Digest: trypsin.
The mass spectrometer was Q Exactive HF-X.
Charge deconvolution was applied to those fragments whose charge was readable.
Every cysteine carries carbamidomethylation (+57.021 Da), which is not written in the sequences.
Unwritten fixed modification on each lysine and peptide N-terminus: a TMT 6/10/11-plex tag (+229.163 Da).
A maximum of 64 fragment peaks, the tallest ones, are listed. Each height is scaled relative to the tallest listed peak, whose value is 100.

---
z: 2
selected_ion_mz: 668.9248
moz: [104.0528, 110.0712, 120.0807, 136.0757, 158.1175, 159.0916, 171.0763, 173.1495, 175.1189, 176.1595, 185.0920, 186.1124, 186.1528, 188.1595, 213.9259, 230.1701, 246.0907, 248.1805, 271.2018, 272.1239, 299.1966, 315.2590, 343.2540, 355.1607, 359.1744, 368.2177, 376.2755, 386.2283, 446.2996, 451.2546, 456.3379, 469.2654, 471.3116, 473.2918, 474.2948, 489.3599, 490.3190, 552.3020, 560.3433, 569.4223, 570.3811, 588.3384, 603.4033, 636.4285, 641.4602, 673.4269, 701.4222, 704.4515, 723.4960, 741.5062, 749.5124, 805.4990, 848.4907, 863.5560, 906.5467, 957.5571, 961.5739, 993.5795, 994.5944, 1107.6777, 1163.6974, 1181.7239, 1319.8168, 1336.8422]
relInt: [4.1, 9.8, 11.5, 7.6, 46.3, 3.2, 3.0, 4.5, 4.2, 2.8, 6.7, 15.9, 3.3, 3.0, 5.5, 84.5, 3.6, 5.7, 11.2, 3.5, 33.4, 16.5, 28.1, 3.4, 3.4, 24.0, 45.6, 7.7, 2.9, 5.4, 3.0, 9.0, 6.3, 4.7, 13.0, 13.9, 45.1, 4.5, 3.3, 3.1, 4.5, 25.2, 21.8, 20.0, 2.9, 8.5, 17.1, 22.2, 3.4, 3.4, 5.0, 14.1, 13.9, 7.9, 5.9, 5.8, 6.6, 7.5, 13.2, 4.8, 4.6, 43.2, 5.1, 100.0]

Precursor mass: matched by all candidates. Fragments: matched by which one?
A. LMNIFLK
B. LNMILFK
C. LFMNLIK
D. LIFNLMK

Choose A, LMNIFLK.

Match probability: 99%
Assignments: imm(M) 104.0528, imm(F) 120.0807, intact tag 230.1701, a1 315.2590, b1 343.2540, int. MNI 359.1744, y1 376.2755, a2 446.2996, b2 474.2948, y2 489.3599, a3 560.3433, b3 588.3384, y3 636.4285, a4 673.4269, b4 701.4222, y4 749.5124, b5 848.4907, y5 863.5560, b6 961.5739, y6 994.5944, p 1336.8422